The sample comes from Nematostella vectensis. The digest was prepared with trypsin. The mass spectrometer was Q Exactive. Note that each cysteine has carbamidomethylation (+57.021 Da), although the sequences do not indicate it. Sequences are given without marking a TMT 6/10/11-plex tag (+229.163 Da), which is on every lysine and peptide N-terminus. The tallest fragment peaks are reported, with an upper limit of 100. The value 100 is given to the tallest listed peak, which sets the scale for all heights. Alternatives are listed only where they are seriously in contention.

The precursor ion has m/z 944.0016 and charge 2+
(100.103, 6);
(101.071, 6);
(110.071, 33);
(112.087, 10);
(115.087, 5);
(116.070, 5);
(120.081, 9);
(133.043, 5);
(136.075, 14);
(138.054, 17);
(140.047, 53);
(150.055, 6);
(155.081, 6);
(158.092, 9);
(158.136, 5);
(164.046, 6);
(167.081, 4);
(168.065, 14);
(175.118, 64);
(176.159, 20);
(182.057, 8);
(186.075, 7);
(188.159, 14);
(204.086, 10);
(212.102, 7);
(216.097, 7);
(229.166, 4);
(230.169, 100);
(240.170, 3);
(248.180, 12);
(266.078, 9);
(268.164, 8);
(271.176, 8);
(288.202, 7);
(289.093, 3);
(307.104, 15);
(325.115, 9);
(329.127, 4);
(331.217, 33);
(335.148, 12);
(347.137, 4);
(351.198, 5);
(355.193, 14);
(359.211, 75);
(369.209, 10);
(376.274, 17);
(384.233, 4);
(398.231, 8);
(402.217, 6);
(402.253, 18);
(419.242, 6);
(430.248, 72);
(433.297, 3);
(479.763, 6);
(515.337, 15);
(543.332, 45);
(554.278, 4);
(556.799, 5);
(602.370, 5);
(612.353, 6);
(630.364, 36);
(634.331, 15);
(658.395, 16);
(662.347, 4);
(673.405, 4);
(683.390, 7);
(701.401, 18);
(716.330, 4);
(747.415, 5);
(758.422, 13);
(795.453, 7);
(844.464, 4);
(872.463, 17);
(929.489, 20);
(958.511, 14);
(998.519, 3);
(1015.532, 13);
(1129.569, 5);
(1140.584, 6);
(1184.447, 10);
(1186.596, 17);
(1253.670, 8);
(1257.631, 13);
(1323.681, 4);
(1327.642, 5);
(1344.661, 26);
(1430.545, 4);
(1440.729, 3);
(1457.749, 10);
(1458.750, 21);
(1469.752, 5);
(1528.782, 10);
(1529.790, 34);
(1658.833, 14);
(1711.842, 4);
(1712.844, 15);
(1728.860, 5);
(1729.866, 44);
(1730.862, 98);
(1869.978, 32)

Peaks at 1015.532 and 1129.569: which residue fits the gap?
The observed gap, 114.037, agrees with the residue mass of asparagine (N), 114.043.

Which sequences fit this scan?
EALSAGNGPNLSQMLR
Certainty: confident
Other possibilities: nothing close

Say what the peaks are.
101.071  Q immonium
112.087  R-NH3 immonium
155.081  int(GP)
158.092  y1-NH3
175.118  y1
212.102  int(PN)
216.097  int(SQ)
230.169  whole tag
271.176  y2-NH3
288.202  y2
329.127  int(SQM-H2O)
331.217  a1
347.137  int(SQM)
359.211  b1
402.217  y3-NH3
402.253  a2
419.242  y3
430.248  b2
479.763  y8 2+
515.337  a3
543.332  b3
602.370  a4
612.353  b4-H2O
630.364  b4
634.331  y5
673.405  a5
683.390  b5-H2O
701.401  b5
747.415  y6
758.422  b6
844.464  a7
872.463  b7
929.489  b8
958.511  y8
1015.532  y9
1129.569  y10
1140.584  b10
1186.596  y11
1253.670  b11
1257.631  y12
1323.681  b12-NH3
1327.642  y13-NH3
1344.661  y13
1440.729  y14-NH3
1457.749  y14
1528.782  y15

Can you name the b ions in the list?
b1, b2, b3, b4, b5, b6, b7, b8, b10 and b11.